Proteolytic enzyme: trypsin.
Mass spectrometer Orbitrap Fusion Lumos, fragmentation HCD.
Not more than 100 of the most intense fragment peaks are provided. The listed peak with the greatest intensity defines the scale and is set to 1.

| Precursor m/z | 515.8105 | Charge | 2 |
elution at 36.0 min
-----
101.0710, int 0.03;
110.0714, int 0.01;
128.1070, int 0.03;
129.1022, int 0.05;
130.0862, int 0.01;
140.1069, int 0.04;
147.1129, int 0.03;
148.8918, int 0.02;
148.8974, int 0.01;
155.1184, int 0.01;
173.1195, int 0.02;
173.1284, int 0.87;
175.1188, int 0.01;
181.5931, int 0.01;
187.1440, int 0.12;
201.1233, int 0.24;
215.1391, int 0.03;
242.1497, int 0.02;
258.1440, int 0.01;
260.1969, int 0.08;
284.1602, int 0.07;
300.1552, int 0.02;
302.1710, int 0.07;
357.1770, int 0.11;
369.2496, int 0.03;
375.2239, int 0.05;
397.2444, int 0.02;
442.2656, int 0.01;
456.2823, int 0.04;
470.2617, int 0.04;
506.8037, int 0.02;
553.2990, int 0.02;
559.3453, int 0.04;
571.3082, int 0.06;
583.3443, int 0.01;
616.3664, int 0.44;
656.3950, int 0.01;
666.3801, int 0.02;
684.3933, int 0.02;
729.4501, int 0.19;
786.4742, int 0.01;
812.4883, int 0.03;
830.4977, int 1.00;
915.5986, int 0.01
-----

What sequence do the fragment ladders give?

The uncharged mass of the precursor at m/z 515.8105 (2+) is 1029.606 Da.

y ions in order from the C-terminus, measured from water plus a proton (19.018):
y1 147.1129: +128.0951 = K
y2 260.1969: +113.0840 = L/I
y3 375.2239: +115.0270 = D
y 559.3453: +184.1214 = a gap that may be A + L/I (this step gives no order)
y 616.3664: +57.0211 = G
y 729.4501: +113.0837 = L/I
y 830.4977: +101.0476 = T
Mass difference, last y ion to MH+: 200.12 = a gap that may be L/I + S, or T + V (this step gives no order)

We read the b series from the N-terminus, starting from a proton (1.007):
b2 201.1233: +200.1160 = a gap that may be L/I + S, or T + V (this step gives no order)
b3 302.1710: +101.0477 = T
b 656.3950: +354.2240 = an unresolved gap
Between the last b ion and the whole peptide (MH+ - H2O): 356.21 = an unresolved gap

Combined: <gap 200.1160>TLG<gap 184.1214>DLK. These steps give only the mass of each gap. Leu and Ile weigh the same, so both are written L.

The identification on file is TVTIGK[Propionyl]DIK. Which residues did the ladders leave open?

TV weighs 200.116, for the gap of 200.1160.
K[Propionyl] weighs 184.121, for the gap of 184.1214.
The peptide's calculated mass is 1029.607 Da.

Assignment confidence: good
Peak assignments: y1 at 147.1129, y2 at 260.1969, y3 at 375.2239, y4 at 559.3453, y5 at 616.3664, y6 at 729.4501, y7 at 830.4977, b2 at 201.1233, b3 at 302.1710, b6 at 656.3950, y1-H2O at 129.1022, y1-NH3 at 130.0862, y7-H2O at 812.4883, y8-H2O 2+ at 456.2823, b3-H2O at 284.1602, b4-H2O at 397.2444, a2 at 173.1284, precursor-H2O 2+ at 506.8037, internal TI-CO at 187.1440, internal TI at 215.1391, internal GK[Propionyl] at 242.1497, internal K[Propionyl]D at 300.1552, internal GK[Propionyl]D at 357.1770, internal IGK[Propionyl]D at 470.2617